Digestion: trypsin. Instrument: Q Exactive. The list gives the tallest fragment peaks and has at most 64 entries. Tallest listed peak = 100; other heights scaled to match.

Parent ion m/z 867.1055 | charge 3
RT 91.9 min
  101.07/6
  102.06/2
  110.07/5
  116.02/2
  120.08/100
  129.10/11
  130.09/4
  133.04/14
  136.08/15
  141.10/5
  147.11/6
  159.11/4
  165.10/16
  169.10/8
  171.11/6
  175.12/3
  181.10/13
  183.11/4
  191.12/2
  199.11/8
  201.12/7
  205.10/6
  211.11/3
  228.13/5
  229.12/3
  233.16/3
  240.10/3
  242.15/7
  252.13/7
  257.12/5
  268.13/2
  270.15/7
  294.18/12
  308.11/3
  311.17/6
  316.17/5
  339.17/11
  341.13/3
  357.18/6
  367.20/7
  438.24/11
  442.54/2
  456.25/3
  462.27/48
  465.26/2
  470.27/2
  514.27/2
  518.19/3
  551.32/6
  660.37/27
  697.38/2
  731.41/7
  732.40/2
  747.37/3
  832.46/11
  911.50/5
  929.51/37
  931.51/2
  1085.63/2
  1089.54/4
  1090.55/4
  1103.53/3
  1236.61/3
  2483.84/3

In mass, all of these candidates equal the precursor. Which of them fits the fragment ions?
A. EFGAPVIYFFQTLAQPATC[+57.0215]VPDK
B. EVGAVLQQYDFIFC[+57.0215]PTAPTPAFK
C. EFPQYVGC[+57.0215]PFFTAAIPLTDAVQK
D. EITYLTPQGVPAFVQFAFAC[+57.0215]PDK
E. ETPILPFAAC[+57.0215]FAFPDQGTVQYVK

EVGAVLQQYDFIFC[+57.0215]PTAPTPAFK, option B.

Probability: 0.99
Interpreted peaks:
147.11: y1+
294.18: y2+
183.11: y3++
462.27: y4+
660.37: y6+
731.41: y7+
832.46: y8+
929.51: y9+
465.26: y9++
1089.54: y10+
1236.61: y11+
229.12: b2+
357.18: b4+
456.25: b5+
697.38: b7+
1103.53: b10+
129.10: y1-H2O+
130.09: y1-NH3+
911.50: y9-H2O+
211.11: b2-H2O+
268.13: b3-H2O+
339.17: b4-H2O+
438.24: b5-H2O+
551.32: b6-H2O+
102.06: a1+
201.12: a2+
141.10: internal-AP-CO
169.10: internal-AP
171.11: internal-AV
181.10: internal-PT-H2O
199.11: internal-PT
228.13: internal-VGA
242.15: internal-LQ
252.13: internal-PTA-H2O
257.12: internal-QQ
270.15: internal-PTA
308.11: internal-FC[+57.0215]
316.17: internal-PAF
367.20: internal-PTAP
514.27: internal-PTPAF
101.07: immonium Q
120.08: immonium F
133.04: immonium C(cam)
136.08: immonium Y